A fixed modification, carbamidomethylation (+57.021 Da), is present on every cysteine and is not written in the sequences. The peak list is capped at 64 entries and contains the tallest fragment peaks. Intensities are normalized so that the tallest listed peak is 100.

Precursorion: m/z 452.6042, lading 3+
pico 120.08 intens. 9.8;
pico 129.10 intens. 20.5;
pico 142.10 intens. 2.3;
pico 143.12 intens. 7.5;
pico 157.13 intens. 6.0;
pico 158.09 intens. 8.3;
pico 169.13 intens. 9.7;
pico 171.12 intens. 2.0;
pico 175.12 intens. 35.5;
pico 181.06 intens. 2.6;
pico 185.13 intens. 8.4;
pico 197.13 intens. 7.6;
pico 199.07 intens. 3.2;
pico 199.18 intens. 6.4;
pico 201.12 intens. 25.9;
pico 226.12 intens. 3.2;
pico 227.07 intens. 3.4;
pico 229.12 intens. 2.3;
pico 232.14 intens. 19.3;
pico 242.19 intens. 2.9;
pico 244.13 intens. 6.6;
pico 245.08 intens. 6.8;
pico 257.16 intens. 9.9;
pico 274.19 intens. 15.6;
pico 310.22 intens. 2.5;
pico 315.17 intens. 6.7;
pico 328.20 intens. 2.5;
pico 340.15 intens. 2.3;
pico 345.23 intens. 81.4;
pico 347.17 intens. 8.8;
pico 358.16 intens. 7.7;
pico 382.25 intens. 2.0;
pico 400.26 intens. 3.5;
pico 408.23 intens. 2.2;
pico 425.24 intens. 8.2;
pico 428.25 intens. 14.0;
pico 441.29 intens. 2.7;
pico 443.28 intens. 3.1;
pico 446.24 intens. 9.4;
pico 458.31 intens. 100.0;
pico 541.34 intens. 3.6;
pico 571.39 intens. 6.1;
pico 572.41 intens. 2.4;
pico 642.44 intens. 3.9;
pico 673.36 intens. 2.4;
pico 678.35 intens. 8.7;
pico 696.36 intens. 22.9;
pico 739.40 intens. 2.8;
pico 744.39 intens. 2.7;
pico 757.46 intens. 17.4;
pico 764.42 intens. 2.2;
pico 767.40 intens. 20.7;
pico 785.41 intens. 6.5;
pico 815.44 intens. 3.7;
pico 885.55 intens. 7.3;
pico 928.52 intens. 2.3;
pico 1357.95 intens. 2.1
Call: EDLIKDAILAVR
Reliability: firm, 99%
Next best: nothing close
PTMs: none | Calculated monoisotopic mass: 1354.7820 Da | Error: +6.4 ppm | Intensity explained: 74% | Backbone bonds with an ion: 10 of 11
What each peak is:
pico 120.08 intens. 9.8 unassigned;
pico 129.10 intens. 20.5 unassigned;
pico 142.10 intens. 2.3 unassigned;
pico 143.12 intens. 7.5 internal AV-CO;
pico 157.13 intens. 6.0 internal AI-CO;
pico 158.09 intens. 8.3 y1-NH3;
pico 169.13 intens. 9.7 unassigned;
pico 171.12 intens. 2.0 internal AV;
pico 175.12 intens. 35.5 y1;
pico 181.06 intens. 2.6 unassigned;
pico 185.13 intens. 8.4 internal AI;
pico 197.13 intens. 7.6 unassigned;
pico 199.07 intens. 3.2 unassigned;
pico 199.18 intens. 6.4 unassigned;
pico 201.12 intens. 25.9 internal DL-CO;
pico 226.12 intens. 3.2 unassigned;
pico 227.07 intens. 3.4 b2-H2O;
pico 229.12 intens. 2.3 internal DL;
pico 232.14 intens. 19.3 unassigned;
pico 242.19 intens. 2.9 internal IK;
pico 244.13 intens. 6.6 internal KD;
pico 245.08 intens. 6.8 b2;
pico 257.16 intens. 9.9 y2-NH3;
pico 274.19 intens. 15.6 y2;
pico 310.22 intens. 2.5 unassigned;
pico 315.17 intens. 6.7 internal KDA;
pico 328.20 intens. 2.5 y3-NH3;
pico 340.15 intens. 2.3 b3-H2O;
pico 345.23 intens. 81.4 y3;
pico 347.17 intens. 8.8 unassigned;
pico 358.16 intens. 7.7 b3;
pico 382.25 intens. 2.0 unassigned;
pico 400.26 intens. 3.5 unassigned;
pico 408.23 intens. 2.2 unassigned;
pico 425.24 intens. 8.2 unassigned;
pico 428.25 intens. 14.0 internal IKDA;
pico 441.29 intens. 2.7 y4-NH3;
pico 443.28 intens. 3.1 y8^2;
pico 446.24 intens. 9.4 unassigned;
pico 458.31 intens. 100.0 y4;
pico 541.34 intens. 3.6 unassigned;
pico 571.39 intens. 6.1 y5;
pico 572.41 intens. 2.4 unassigned;
pico 642.44 intens. 3.9 y6;
pico 673.36 intens. 2.4 unassigned;
pico 678.35 intens. 8.7 unassigned;
pico 696.36 intens. 22.9 b6-H2O;
pico 739.40 intens. 2.8 unassigned;
pico 744.39 intens. 2.7 unassigned;
pico 757.46 intens. 17.4 y7;
pico 764.42 intens. 2.2 unassigned;
pico 767.40 intens. 20.7 b7-H2O;
pico 785.41 intens. 6.5 b7;
pico 815.44 intens. 3.7 unassigned;
pico 885.55 intens. 7.3 y8;
pico 928.52 intens. 2.3 unassigned;
pico 1357.95 intens. 2.1 unassigned

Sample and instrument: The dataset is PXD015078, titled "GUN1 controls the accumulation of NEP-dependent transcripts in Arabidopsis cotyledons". Sample species: Arabidopsis thaliana. Recorded for this sample: strain: Col-0; genotype: wild type; material: seedlings (cotyledons); treatment: lincomycin; time: 6 days after sowing; extract: soluble protein fraction. Protease: trypsin. Spectra were acquired on Q Exactive.